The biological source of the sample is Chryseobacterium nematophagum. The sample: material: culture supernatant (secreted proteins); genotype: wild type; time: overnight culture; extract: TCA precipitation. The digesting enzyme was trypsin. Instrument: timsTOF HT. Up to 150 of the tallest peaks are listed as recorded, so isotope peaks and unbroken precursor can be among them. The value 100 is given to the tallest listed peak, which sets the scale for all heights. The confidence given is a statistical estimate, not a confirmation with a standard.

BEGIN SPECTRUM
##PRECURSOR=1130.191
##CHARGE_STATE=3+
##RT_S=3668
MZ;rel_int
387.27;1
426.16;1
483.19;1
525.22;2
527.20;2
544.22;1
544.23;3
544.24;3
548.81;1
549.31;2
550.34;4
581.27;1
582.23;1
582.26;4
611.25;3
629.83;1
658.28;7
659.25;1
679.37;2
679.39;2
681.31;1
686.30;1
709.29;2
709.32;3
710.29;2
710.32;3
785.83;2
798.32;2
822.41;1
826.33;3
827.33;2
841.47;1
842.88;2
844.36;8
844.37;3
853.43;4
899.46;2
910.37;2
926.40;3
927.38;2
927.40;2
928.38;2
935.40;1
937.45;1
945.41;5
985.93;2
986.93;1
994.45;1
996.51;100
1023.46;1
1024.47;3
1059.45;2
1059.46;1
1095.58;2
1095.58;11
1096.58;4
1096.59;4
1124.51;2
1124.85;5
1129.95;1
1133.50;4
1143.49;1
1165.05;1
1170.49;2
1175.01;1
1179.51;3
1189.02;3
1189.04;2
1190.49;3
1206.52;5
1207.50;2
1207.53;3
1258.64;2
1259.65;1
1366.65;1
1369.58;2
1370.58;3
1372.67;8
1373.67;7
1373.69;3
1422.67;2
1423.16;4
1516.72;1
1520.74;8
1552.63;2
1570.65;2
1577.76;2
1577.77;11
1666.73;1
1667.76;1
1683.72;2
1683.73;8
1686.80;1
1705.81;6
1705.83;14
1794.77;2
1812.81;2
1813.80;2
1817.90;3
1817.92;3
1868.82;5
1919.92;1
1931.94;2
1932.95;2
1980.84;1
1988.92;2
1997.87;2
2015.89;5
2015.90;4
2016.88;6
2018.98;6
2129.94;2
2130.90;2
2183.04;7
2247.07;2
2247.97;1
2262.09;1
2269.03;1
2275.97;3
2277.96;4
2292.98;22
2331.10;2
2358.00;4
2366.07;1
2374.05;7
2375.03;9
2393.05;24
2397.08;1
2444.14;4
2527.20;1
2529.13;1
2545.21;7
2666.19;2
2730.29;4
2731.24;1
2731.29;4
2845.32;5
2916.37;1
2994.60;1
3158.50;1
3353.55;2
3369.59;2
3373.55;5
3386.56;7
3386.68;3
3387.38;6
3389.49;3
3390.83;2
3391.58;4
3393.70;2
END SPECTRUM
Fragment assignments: y3 387.27 | internal GFN[Deamidated]Y 483.19 | b5-NH3 527.20 | b5 544.23 | y4 550.34 | y10++ 629.83 | b6 658.28 | y5 679.37 | internal PGYEYV 709.32 | internal PGYEYV iso1 710.32 | b7 844.36 | y14++ 853.43 | y7 899.46 | b8 945.41 | y8 996.51 | b9 1059.45 | y9 1095.58 | y9 iso1 1096.58 | y9 iso1 1096.59 | precursor-NH3+++ 1124.51 | precursor-NH3+++ iso1 1124.85 | b10 1206.52 | b10 iso1 1207.53 | y10 1258.64 | y10 iso1 1259.65 | b11 1369.58 | b11 iso1 1370.58 | y12 1520.74 | b13-H2O 1552.63 | b13 1570.65 | y13 1577.77 | b14-NH3 1666.73 | b14 1683.73 | y14 1705.83 | b15-NH3 1794.77 | b16 1868.82 | b17-H2O 1997.87 | b17 2015.89 | b18 2130.90 | y18 2183.04 | b19-H2O 2275.97 | b20-H2O 2375.03 | b20 2393.05 | y20 2444.14 | y21-H2O 2527.20 | b22-H2O 2529.13 | y21 2545.21 | y23 2845.32 | y24 2916.37 | y26 3158.50
Possible sequences:
1) ETQNANWTNFYSNIQGFN[Deamidated]YVPGYEYVLR (0.90)
Modifications: deamidation on N18
Formula: C156H214N38O48
Monoisotopic mass: 3387.5473 Da
Explained intensity: 55%
Backbone bonds with an ion: 21 of 27
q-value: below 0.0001
Source protein: DUF4377 domain-containing protein (D1632_09285, A0A3M7LDV6)
Location: 64-91
Organism: Chryseobacterium nematophagum
Precursor neutral mass: 3387.551 Da